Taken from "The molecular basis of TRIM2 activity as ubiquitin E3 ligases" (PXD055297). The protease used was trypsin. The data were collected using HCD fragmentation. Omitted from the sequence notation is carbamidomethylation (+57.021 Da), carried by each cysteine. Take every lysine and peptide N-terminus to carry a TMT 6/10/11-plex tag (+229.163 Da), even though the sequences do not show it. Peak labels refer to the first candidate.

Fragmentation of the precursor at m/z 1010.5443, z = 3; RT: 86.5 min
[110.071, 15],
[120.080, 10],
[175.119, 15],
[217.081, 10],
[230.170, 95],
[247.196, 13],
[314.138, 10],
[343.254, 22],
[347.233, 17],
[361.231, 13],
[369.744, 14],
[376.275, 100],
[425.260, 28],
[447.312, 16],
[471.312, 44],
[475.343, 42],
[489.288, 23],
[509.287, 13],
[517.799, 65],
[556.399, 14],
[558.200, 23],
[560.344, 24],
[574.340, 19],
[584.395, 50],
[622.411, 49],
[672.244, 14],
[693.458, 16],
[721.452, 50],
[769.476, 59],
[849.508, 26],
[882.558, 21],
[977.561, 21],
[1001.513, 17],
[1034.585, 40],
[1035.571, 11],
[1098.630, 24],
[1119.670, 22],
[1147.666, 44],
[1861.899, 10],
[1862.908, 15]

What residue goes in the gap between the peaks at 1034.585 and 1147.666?
The spacing comes out at 113.081. That corresponds to leucine or isoleucine (L/I), residue mass 113.084.

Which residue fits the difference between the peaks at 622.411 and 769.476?
A difference of 147.065 is observed; it matches phenylalanine (F), residue mass 147.068.

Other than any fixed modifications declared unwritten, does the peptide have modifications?
No, none to report.

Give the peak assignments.
y1: 376.275
y2: 475.343
y3: 622.411
y4: 769.476
y5: 882.558
y7: 1098.630
b1: 343.254
b2: 471.312
b3: 584.395
b4: 721.452
b4^2: 361.231
b5: 849.508
b5^2: 425.260
b6: 977.561
b6^2: 489.288
b7: 1034.585
b7^2: 517.799
b8: 1147.666
b8^2: 574.340
b7-17^2: 509.287
b16-17^2: 1001.513
a3: 556.399
a4: 693.458
internal SE: 217.081
internal PSEED: 558.200
internal PSEEDN: 672.244
Imm-H: 110.071
Imm-F: 120.080
whole tag: 230.170

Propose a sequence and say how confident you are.
1. LQLHQQGLPSEEDNLSEIFFVK (prob. 90%)

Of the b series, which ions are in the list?
b1, b2, b3, b4, b5, b6, b7 and b8.

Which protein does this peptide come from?
Zinc finger homeobox protein 4 (Zfhx4, Q9JJN2, Mus musculus), residues 1052 to 1073.

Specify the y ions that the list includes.
y1, y2, y3, y4, y5 and y7.

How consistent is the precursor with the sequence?
Theoretical m/z = 1010.5498, thus error = -5.4 ppm.